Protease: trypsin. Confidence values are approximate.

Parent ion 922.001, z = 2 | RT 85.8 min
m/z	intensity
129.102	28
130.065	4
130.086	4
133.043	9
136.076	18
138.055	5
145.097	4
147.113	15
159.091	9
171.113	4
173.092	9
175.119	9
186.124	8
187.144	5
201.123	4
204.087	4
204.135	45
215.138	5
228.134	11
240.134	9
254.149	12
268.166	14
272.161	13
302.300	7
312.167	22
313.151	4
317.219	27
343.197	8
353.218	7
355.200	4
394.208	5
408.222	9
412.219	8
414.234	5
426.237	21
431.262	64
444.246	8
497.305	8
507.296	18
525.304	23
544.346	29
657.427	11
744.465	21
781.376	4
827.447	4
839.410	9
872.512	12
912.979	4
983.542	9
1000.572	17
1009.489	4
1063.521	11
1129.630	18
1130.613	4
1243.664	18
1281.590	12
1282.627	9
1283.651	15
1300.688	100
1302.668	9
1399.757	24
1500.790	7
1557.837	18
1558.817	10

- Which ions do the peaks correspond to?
  1300.688: y12 | 431.262: y4 | 204.135: y2 | 544.346: y5 | 129.102: y1-H2O | 317.219: y3 | 1399.757: y13 | 525.304: b6-H2O | 426.237: b5-H2O | 744.465: y7 | 1243.664: y11 | 1129.630: y10 | 1557.837: y15 | 1000.572: y9 | 147.113: y1 | 1283.651: y12-NH3 | 268.166: b3-H2O | 272.161: int. TIG | 254.149: int. TIG-H2O | 872.512: y8 | 657.427: y6 | 228.134: int. IN | 1282.627: b13-NH3 | 173.092: b2 | 983.542: y9-NH3 | 186.124: y2-H2O | 444.246: b5 | 343.197: b4 | 1500.790: y14 | 414.234: y4-NH3 | 187.144: int. TI-CO | 215.138: int. TI | 171.113: int. IG | 201.123: int. TV | 145.097: a2 | 130.086: y1-NH3 | 827.447: y16-NH3²⁺

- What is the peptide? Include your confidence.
  #1 ATIGTVGNEQQSLINLGK, probability 0.99

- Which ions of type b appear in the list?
  b2, b4 and b5.